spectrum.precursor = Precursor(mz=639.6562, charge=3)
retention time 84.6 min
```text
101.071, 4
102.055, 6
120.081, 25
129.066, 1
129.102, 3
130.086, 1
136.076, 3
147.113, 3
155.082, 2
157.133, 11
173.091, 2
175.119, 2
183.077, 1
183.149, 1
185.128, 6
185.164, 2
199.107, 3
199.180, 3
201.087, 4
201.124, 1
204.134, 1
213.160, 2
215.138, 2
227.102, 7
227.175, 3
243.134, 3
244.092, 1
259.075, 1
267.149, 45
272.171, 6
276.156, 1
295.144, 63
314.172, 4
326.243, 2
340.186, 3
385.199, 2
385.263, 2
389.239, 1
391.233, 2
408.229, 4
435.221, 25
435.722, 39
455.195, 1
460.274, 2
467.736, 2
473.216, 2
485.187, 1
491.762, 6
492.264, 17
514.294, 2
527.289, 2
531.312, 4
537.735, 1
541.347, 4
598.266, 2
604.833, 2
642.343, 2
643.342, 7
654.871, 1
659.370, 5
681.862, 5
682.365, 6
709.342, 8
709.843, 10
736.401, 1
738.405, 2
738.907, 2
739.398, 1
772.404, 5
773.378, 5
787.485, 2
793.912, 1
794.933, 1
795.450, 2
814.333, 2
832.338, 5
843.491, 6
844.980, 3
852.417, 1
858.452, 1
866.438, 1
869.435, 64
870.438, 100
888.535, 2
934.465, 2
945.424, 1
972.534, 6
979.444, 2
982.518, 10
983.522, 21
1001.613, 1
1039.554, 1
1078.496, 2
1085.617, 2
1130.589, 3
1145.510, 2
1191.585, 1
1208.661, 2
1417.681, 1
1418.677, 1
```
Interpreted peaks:
y1 147.113
y2 276.156
y3 389.239
y4 460.274
y5 531.312
y6 659.370
y8 843.491
y9 972.534
y10 1085.617
b2 129.066
b10 832.338
b11 945.424
b13 1145.510
y1-H2O 129.102
y1-NH3 130.086
y6-NH3 642.343
b10-H2O 814.333
a2 101.071
Imm-E 102.055
Peptide call: AGQGGSSSAEIEALQAALEK - probable
PTMs: none
Calculated mass: 1915.9487 Da
Precursor error: -1.0 ppm
Bond coverage: 11 of 19
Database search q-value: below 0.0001
Observed mass: 1915.947 Da
Probably mixed in: FFLPEEEIPR (2+, m/z 638.83): y1 175.119, y2 272.171, b2 295.144, b3 408.229, y4 514.294, y5 643.342, y7 869.435, y8 982.518

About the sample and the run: Protein digestion was performed with trypsin. Setup: Orbitrap Exploris 480, HCD.